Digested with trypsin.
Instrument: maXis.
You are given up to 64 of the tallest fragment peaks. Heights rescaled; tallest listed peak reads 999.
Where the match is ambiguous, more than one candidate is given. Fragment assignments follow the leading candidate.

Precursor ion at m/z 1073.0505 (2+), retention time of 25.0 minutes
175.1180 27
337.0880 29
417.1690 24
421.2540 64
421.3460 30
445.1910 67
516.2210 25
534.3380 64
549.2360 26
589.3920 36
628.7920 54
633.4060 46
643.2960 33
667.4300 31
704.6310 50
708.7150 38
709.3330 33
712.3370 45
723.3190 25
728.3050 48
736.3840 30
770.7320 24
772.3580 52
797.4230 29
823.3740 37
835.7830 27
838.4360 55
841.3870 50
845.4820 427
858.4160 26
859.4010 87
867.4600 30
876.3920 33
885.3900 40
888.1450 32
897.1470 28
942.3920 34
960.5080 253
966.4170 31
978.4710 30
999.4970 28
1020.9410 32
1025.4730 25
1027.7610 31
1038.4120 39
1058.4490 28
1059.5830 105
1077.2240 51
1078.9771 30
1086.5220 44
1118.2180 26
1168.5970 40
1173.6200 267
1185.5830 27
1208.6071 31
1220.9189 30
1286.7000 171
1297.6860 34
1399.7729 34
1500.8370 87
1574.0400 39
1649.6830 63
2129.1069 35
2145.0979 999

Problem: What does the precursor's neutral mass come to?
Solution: By the relation M = (m/z − 1.00728) × 2, M is 2144.086 Da.

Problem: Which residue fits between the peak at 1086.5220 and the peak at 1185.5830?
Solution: Between the peaks lies a gap of 99.0610, matching valine (V), for which the residue mass is 99.0684.

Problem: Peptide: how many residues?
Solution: Peptide length = 19 residues.

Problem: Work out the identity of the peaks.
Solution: y1+ +R (175.1180); y3+ +FV (421.2540); y4+ +L (534.3380); y5+ +V (633.4060); y7+ +PD (845.4820); y8+ +D (960.5080); y9+ +V (1059.5830); y10+ +N (1173.6200); y11+ +L (1286.7000); y12+ +L (1399.7729); y13+ +T (1500.8370); b4+ (445.1910); b5+ +A (516.2210); b8+ +ETL (859.4010); b10+ +LN (1086.5220); b11+ +V (1185.5830); b7-H2O+ (728.3050); b8-H2O+ (841.3870); precursor+ (2145.0979)

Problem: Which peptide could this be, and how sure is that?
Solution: SEIDAETLLNVDPDVLFVR (0.99)

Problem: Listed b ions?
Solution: b4, b5, b8, b10 and b11.

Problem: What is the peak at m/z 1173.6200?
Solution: The peak at m/z 1173.6200 belongs to y10+, i.e. the last 10 residues (NVDPDVLFVR), charge 1+.

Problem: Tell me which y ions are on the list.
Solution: y1, y3, y4, y5, y7, y8, y9, y10, y11, y12 and y13.

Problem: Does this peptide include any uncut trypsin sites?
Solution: Zero.